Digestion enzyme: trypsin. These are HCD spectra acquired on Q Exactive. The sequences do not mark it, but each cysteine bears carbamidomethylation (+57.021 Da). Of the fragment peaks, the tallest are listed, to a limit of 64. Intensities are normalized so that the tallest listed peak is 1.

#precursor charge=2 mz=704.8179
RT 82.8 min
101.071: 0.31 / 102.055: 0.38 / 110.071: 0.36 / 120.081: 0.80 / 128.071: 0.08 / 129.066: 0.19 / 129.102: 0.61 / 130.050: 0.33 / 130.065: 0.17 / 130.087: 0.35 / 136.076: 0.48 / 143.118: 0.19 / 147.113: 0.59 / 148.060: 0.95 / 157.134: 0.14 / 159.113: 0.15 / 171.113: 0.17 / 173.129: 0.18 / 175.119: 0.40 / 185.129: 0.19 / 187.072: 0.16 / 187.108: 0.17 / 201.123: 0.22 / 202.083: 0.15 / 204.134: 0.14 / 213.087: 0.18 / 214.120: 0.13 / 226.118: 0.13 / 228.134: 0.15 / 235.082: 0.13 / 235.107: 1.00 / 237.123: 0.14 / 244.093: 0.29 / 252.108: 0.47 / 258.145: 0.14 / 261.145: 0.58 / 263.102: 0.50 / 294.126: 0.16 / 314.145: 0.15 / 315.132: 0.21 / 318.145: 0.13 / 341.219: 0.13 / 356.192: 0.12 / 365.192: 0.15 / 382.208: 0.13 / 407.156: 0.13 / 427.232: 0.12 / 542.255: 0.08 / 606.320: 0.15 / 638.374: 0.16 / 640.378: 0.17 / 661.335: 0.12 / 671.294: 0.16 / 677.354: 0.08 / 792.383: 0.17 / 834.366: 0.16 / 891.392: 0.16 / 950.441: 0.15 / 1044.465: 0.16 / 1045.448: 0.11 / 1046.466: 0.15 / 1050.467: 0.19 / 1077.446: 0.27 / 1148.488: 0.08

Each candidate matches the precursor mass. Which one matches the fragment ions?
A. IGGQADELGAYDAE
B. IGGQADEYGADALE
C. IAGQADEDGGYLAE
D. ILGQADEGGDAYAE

Answer B: IGGQADEYGADALE.

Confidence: 99%
Peak annotations: imm. Q (101.071), imm. E (102.055), y1-H2O (130.050), imm. Y (136.076), a2 (143.118), y1 (148.060), b2 (171.113), b3 (228.134), internal-GAD (244.093), y2 (261.145), internal-GGQA (314.145), internal-QAD (315.132), b4 (356.192), internal-YGAD (407.156), b5 (427.232), b6 (542.255), b7 (671.294), b8 (834.366), b9 (891.392), b11 (1077.446), b12 (1148.488)